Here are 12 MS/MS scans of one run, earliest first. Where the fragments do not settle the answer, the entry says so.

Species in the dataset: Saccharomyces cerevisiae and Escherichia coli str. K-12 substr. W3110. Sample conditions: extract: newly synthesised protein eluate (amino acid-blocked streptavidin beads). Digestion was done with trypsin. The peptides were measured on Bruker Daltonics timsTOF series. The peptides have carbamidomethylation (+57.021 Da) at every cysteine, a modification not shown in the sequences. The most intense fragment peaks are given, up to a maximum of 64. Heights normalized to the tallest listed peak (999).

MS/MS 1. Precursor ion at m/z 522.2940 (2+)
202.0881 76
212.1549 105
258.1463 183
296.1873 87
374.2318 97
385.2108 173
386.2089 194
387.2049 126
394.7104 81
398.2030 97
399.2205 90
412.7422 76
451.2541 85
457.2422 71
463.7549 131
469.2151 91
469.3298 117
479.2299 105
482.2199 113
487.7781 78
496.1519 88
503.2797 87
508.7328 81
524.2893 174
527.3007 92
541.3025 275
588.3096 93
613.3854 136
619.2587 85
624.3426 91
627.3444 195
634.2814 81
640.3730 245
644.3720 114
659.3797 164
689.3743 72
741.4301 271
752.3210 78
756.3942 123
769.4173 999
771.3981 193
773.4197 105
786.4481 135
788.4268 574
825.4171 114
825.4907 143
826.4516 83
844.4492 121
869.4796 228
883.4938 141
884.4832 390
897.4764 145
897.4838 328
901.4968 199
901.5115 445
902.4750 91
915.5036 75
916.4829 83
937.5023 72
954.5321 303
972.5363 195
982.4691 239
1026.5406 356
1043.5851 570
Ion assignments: 503.28 is y4+, 659.38 is y5+, 788.43 is y6+, 394.71 is y6++, 901.51 is y7+, 451.25 is y7++, 972.54 is y8+, 385.21 is b4+, 541.30 is b5+, 640.37 is b6+, 769.42 is b7+, 897.48 is b8+, 258.15 is y2-NH3+, 386.21 is y3-H2O+, 771.40 is y6-NH3+, 883.49 is y7-H2O+, 884.48 is y7-NH3+, 954.53 is y8-H2O+, 524.29 is b5-NH3+, 869.48 is a8+, 1043.59 is prec+
Peptide: AALERVEQK, 99%
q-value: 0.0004 | Protein match: Lactaldehyde dehydrogenase (aldA, P25553) | Taxon: Escherichia coli | Termini: one end was not made by the enzyme

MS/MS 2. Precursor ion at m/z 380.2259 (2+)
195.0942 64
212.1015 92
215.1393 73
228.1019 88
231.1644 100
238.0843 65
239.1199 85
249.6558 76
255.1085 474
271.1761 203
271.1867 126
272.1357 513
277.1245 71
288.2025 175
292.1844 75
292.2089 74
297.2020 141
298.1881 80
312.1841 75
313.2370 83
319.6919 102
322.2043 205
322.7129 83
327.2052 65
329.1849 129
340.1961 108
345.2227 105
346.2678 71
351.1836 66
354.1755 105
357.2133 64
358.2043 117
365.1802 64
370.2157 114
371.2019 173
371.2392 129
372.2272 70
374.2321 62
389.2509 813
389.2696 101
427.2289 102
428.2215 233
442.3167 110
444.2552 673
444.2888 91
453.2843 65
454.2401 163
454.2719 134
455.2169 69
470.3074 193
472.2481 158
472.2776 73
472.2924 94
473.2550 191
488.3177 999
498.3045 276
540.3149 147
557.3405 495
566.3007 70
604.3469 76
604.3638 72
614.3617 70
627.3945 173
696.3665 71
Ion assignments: no ion series assigned
Peptide: no confident match

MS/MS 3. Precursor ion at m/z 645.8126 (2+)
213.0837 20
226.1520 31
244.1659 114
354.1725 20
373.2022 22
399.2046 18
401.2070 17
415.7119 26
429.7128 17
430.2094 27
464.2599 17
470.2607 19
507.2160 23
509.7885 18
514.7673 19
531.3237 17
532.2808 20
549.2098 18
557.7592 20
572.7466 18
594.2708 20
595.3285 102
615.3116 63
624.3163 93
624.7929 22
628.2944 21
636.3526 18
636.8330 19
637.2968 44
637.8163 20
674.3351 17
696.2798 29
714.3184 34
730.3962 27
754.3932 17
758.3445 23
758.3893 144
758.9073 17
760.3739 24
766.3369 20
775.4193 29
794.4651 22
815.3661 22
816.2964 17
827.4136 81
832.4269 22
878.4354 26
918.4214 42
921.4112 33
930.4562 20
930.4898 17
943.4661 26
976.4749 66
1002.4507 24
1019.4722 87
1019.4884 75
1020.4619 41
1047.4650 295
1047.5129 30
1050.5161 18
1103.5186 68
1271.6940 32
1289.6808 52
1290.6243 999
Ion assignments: 244.17 is y2+, 373.20 is y3+, 921.41 is y8+, 595.33 is b6+, 758.39 is b7+, 918.42 is b8+, 1047.47 is b9+, 226.15 is y2-H2O+, 730.40 is a7+, 1019.47 is a9+, 637.30 is prec-NH3++, 1290.62 is prec+, 549.21 is internal-PGAYC
Peptide: [Carbamyl]-GIRPGAYCEPK, 65%

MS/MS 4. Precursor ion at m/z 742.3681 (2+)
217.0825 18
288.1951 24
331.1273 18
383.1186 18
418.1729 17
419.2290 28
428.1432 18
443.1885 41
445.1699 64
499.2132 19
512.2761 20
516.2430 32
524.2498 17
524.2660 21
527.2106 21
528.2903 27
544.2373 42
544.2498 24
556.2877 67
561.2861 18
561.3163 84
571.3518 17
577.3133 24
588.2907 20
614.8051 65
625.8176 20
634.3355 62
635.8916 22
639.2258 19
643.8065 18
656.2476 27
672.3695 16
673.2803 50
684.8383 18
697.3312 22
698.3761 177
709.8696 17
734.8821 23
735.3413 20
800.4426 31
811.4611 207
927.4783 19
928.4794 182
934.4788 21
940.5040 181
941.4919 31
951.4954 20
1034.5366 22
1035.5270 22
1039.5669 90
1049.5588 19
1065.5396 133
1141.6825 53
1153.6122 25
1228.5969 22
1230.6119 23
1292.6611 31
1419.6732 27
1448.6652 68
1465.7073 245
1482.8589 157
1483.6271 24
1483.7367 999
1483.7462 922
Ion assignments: 561.32 is y4+, 698.38 is y5+, 811.46 is y6+, 940.50 is y7+, 1039.57 is y8+, 1153.61 is y9+, 577.31 is y9++, 634.34 is y10++, 217.08 is b2+, 331.13 is b3+, 445.17 is b4+, 544.24 is b5+, 673.28 is b6+, 625.82 is y10-NH3++, 428.14 is b4-NH3+, 527.21 is b5-NH3+, 656.25 is b6-NH3+, 516.24 is a5+, 1483.74 is prec+, 443.19 is internal-DNNV, 524.27 is internal-IHCL
Peptide: TDNNVEIHCLIR, 99%
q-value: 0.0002 | Protein match: Cytosol non-specific dipeptidase (pepD, P15288) | Taxon: Escherichia coli | Termini: one end was not made by the enzyme

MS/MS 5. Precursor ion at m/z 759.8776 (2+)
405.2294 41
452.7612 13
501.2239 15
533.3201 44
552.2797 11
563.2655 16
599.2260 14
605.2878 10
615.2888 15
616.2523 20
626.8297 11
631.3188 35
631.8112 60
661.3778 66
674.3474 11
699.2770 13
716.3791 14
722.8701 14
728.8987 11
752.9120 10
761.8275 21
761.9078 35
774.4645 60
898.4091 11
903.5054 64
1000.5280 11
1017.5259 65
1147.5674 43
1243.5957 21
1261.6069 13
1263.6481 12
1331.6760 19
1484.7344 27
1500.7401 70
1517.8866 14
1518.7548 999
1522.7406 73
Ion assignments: 405.23 is y3+, 533.32 is y4+, 661.38 is y5+, 774.46 is y6+, 903.51 is y7+, 1147.57 is y9+, 1261.61 is y10+, 631.32 is y10++, 716.38 is y12++, 501.22 is b5+, 616.25 is b6+, 1000.53 is y8-H2O+, 1243.60 is y10-H2O+, 599.23 is b6-NH3+, 1518.75 is prec+
Peptide: SGLNEDEIQKMVR, 99%
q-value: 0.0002 | Protein match: Chaperone protein DnaK (dnaK, P0A6Z0) | Taxon: Escherichia coli | Termini: one end was not made by the enzyme

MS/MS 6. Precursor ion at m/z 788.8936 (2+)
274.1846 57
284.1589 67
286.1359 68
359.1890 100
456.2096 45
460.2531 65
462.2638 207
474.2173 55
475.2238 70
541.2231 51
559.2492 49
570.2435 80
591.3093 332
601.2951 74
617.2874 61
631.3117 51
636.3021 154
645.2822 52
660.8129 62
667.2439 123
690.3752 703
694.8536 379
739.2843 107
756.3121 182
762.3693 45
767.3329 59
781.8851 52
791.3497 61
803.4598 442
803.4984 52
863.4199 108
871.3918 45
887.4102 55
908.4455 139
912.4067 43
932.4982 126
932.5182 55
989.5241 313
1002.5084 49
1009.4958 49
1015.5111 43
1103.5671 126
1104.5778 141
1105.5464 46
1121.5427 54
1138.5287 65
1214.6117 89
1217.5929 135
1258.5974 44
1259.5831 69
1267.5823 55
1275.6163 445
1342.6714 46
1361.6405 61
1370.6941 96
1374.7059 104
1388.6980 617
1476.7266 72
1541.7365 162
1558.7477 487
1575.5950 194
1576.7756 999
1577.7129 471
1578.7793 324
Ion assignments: 274.18 is y2+, 462.26 is y4+, 591.31 is y5+, 690.38 is y6+, 803.46 is y7+, 932.50 is y8+, 989.52 is y9+, 1103.57 is y10+, 1275.62 is y12+, 1388.70 is y13+, 694.85 is y13++, 359.19 is b4+, 474.22 is b5+, 645.28 is b7+, 887.41 is b9+, 1258.60 is y12-NH3+, 1370.69 is y13-H2O+, 284.16 is b3-H2O+, 456.21 is b5-H2O+, 570.24 is b6-H2O+, 756.31 is b8-H2O+, 617.29 is a7+, 1576.78 is prec+, 1104.58 is y10+ iso1
Peptide: TSIGDNGEIVESTVR, 99%
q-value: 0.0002 | Protein match: Glucans biosynthesis protein G (mdoG, P67556) | Taxon: Escherichia coli | Termini: one end was not made by the enzyme

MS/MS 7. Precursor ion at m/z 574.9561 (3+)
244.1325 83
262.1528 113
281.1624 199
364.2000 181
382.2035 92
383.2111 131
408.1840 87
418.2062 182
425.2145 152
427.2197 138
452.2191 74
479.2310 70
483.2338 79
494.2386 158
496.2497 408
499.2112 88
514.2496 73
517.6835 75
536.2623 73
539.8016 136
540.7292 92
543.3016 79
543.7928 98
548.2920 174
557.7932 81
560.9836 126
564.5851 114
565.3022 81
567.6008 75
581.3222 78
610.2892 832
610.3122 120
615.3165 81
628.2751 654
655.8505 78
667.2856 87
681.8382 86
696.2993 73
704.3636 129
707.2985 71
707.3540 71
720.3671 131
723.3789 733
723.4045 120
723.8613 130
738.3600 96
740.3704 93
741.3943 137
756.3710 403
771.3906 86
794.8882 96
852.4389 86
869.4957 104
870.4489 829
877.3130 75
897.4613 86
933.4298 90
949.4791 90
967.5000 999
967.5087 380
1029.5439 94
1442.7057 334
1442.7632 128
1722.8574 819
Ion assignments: no ion series assigned
Peptide: none found

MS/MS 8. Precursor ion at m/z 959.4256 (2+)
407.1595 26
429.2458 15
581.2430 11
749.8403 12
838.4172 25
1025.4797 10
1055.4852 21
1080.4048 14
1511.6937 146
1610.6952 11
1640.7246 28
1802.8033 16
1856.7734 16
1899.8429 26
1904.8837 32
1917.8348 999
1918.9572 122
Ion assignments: 838.42 is y6+, 1511.69 is y12+, 1640.72 is y13+, 407.16 is b4+, 1917.83 is prec+
Peptide: GGYEPCTVTDFEVCKR, 60%

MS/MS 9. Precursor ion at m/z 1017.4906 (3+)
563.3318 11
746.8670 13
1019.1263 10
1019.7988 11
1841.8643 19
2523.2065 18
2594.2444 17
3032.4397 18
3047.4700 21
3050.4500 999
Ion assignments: 563.33 is y5+, 2523.21 is y22+, 2594.24 is y23+, 746.87 is b14++, 1841.86 is b16+, 3050.45 is prec+
Peptide: VDEIATDVDKTPHAWYFQQAGN[Deamidated]GIFAR, 55%

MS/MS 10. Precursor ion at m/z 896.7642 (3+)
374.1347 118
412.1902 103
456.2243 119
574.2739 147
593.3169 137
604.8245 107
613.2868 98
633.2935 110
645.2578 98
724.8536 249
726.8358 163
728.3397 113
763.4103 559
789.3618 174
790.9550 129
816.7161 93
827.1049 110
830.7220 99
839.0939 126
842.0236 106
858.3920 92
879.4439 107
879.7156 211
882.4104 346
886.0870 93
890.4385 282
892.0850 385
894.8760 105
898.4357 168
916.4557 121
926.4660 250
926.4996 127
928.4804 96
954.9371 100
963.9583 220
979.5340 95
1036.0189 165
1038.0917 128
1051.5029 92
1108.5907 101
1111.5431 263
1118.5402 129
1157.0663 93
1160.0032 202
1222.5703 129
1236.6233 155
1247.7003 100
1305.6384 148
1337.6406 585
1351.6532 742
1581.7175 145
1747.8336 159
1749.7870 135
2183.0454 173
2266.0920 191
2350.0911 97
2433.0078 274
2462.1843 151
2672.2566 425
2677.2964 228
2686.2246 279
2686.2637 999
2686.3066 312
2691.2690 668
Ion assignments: 763.41 is y7+, 926.47 is y8+, 1111.54 is y10+, 1337.64 is y12+, 726.84 is y13++, 979.53 is b8+, 1236.62 is b10+, 1351.65 is b11+, 724.85 is b12++, 1222.57 is y11-H2O+, 954.94 is b16-NH3++, 2350.09 is b21-NH3+
Peptide: LDSFQKFIEQDPEGQYGLEAAFR, 90%
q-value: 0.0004 | Protein match: DNA-directed RNA polymerase subunit beta (rpoB, P0A8V4) | Taxon: Escherichia coli | Termini: one end was not made by the enzyme

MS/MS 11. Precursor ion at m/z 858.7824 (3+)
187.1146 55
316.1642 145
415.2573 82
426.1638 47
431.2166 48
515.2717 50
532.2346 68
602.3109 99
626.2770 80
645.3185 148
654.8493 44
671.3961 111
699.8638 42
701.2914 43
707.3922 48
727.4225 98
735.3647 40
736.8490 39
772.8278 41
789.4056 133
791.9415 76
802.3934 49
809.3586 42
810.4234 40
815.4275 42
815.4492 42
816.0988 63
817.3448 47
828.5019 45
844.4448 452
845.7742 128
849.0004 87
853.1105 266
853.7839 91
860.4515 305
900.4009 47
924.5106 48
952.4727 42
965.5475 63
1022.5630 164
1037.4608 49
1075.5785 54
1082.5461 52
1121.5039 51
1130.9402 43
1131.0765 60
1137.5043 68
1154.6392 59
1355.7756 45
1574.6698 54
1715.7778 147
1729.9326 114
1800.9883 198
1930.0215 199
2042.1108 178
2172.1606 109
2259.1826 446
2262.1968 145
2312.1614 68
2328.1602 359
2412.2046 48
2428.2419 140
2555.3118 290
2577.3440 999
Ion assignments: 828.50 is y7+, 727.42 is y13++, 791.94 is y14++, 1729.93 is y15+, 1800.99 is y16+, 1930.02 is y17+, 2172.16 is y19+, 2259.18 is y20+, 316.16 is b3+, 532.23 is b5+, 645.32 is b6+, 1121.50 is b10+, 2428.24 is b22+, 2312.16 is b21-NH3+, 853.11 is prec-NH3+++
Peptide: [Carbamyl]-SGKSELEAFEVALENVRPTVEVK, 30%; alternatively SGK[Carbamyl]SELEAFEVALENVRPTVEVK, 10%

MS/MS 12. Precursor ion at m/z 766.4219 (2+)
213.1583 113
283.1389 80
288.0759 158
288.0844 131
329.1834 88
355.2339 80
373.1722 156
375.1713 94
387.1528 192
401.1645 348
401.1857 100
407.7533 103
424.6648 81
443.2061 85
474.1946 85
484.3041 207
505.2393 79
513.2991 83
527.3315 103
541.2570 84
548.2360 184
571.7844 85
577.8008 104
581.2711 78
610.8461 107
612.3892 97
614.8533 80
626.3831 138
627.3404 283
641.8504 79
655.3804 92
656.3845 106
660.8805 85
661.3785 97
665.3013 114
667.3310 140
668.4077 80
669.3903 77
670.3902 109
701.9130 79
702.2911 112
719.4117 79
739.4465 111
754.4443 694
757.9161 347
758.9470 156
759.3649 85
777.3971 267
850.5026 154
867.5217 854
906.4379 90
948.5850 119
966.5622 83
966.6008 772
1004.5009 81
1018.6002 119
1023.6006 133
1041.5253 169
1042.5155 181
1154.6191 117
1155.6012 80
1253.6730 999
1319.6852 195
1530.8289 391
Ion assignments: 665.30 is y6+, 906.44 is y8+, 1319.69 is y12+, 213.16 is b2+, 513.30 is b5+, 626.38 is b6+, 754.44 is b7+, 867.52 is b8+, 966.60 is b9+, 1023.60 is b10+, 1253.67 is b12+, 627.34 is b12++, 548.24 is y5-H2O+, 850.50 is b8-NH3+, 948.59 is b9-H2O+, 757.92 is prec-NH3++, 355.23 is internal-IQL, 401.16 is internal-GDDL
Peptide: VLGDKIQLVGDDLF, 99%
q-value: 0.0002 | Protein match: Enolase (eno, P0A6Q1) | Taxon: Escherichia coli | Termini: one end was not made by the enzyme